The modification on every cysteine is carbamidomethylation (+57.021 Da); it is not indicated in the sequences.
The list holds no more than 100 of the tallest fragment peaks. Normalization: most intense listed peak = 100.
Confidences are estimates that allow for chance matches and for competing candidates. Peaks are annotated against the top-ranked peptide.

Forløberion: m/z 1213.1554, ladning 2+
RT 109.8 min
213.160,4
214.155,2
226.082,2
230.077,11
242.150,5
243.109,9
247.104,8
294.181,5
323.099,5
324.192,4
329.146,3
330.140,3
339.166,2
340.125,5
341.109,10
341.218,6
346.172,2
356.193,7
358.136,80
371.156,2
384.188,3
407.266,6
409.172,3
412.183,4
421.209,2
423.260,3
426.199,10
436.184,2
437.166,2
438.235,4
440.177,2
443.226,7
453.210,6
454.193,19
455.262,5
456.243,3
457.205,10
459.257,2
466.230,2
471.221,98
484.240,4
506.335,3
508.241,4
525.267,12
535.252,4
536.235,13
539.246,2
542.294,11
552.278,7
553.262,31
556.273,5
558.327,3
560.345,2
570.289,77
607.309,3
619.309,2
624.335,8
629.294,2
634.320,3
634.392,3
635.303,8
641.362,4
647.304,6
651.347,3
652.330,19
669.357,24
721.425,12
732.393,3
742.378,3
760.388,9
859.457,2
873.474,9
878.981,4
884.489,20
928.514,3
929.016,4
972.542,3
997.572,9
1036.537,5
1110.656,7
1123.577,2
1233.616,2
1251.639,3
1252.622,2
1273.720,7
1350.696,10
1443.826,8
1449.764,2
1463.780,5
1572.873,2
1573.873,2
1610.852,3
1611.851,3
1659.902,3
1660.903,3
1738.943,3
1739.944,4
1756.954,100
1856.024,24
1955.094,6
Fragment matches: y2 +FK at 294.181 | y3 +L at 407.266 | y4 +V at 506.335 | y5 +Q at 634.392 | y6 +S at 721.425 | y7 +Y at 884.489 | y8 +I at 997.572 | y9 +L at 1110.656 | y10 +Y at 1273.720 | y12 +GL at 1443.826 | y13 +E at 1572.873 | y14 +S at 1659.902 | y15 +P at 1756.954 | y15^2 at 878.981 | y16 +V at 1856.024 | y16^2 at 928.514 | y17 +V at 1955.094 | b2 +DN at 230.077 | b3 +Q at 358.136 | b4 +L at 471.221 | b5 +V at 570.289 | b6 +V at 669.357 | y15-18 at 1738.943 | b3-18 at 340.125 | b3-17 at 341.109 | b4-18 at 453.210 | b4-17 at 454.193 | b5-18 at 552.278 | b5-17 at 553.262 | b6-18 at 651.347 | b6-17 at 652.330 | a3 at 330.140 | a4 at 443.226 | a5 at 542.294 | a6 at 641.362 | internal-LV at 213.160 | internal-QL-28 at 214.155 | internal-QL at 242.150 | internal-NQ at 243.109 | internal-QLV at 341.218 | internal-NQL at 356.193 | internal-PSEG at 371.156 | internal-NQLV at 455.262 | internal-PSEGL at 484.240 | internal-PSEGLY at 647.304 | y16^2 iso1 at 929.016 | y13 iso1 at 1573.873 | y14 iso1 at 1660.903 | y15-18 iso1 at 1739.944
First choice: DNQLVVPSEGLYLIYSQVLFK
P(correct): 0.98
Alternatives: none close
Protein's organism: Homo sapiens
Measured neutral mass: 2424.296 Da
Residues whose order the peaks leave open: D1-N2, G10-L11, F20-K21

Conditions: The specimen is from Homo sapiens. The sample: strain: A549; material: cells; treatment: TNF-alpha; extract: FLAG-TNF receptor complex pull-down, in-gel digestion; method: SILAC labelling; fraction: 6. Digest: trypsin. These are HCD spectra.